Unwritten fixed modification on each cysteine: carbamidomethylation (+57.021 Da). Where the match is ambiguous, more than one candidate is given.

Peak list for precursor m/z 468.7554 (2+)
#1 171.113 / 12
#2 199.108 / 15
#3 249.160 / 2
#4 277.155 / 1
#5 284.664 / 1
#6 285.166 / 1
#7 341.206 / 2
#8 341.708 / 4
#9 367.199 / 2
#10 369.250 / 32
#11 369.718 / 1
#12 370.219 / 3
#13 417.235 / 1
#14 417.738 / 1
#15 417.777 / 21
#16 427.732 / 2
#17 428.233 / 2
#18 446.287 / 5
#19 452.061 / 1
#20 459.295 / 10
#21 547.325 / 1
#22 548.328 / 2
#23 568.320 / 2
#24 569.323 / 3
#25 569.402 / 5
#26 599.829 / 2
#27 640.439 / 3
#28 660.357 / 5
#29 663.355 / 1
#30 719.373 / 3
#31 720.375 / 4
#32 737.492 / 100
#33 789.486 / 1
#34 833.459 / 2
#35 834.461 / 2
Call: LYIDGDIK 0.60
Peaks accounted for: 249.160 = a2; 277.155 = b2; 660.357 = y6

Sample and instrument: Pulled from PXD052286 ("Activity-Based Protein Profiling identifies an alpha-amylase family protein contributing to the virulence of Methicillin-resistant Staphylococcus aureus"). Species: Staphylococcus aureus. Sample details: strain: USA300 JE2; material: cells; medium: tryptic soy agar with 100 mM MgCl2; time: 24 h growth; extract: streptavidin enrichment of probe-labelled proteins. Proteins were digested with trypsin. Recorded with CID fragmentation (instrument: LTQ Orbitrap).